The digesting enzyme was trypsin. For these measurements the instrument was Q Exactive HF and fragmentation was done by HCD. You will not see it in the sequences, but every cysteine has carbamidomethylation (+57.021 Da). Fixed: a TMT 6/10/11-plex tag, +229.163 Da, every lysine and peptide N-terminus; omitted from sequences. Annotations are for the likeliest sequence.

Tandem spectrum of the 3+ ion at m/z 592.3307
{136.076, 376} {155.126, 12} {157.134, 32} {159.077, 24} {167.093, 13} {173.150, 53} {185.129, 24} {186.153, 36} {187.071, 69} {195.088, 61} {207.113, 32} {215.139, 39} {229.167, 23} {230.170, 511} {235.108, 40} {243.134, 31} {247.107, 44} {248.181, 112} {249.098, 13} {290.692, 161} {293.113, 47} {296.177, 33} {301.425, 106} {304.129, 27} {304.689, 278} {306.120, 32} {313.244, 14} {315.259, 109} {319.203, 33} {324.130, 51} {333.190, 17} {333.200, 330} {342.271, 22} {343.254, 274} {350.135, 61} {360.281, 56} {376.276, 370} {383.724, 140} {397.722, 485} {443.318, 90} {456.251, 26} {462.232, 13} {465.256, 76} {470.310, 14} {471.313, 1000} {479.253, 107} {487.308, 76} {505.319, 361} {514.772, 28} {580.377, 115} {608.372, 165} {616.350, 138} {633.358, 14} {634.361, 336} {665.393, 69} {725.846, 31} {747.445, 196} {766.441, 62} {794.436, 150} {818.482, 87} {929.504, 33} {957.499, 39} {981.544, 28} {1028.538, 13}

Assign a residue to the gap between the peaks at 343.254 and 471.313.
Gap of 128.059 observed, consistent with residue mass 128.059 for glutamine (Q).

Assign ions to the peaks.
471.313: b2, 230.170: whole tag, 397.722: b5(2+), 136.076: Imm-Y, 376.276: y1, 505.319: y2, 634.361: y3, 333.200: b4(2+), 304.689: b3(2+), 343.254: b1, 747.445: y4, 608.372: b3, 794.436: b5, 616.350: y3-H2O, 580.377: a3, 315.259: a1, 479.253: b6(2+), 443.318: a2, 818.482: y5, 487.308: y2-H2O, 665.393: b4, 187.071: int GE, 766.441: a5, 350.135: int GEY, 195.088: int HG, 324.130: int HGE, 293.113: int EY, 235.108: int YA, 215.139: int LE-CO, 957.499: b6, 929.504: a6, 296.177: b3-NH3(2+), 207.113: int YA-CO, 157.134: int AL-CO, 306.120: int HGE-H2O, 243.134: int LE, 981.544: y6, 514.772: b7(2+), 185.129: int AL, 159.077: int GE-CO, 1028.538: b7, 167.093: int HG-CO

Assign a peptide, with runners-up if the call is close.
#1 IQHGEYALEEK | 99%

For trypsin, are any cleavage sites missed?
Missed sites: 0.

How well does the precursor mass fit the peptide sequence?
Calc. m/z 592.3295, error +2.0 ppm.

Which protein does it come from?
Rho guanine nucleotide exchange factor 33 (Arhgef33, Q8BW86), residues 47 to 57.

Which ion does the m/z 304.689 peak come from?
At m/z 304.689: b3(2+), corresponding to the first 3 residues (IQH), charge 2+.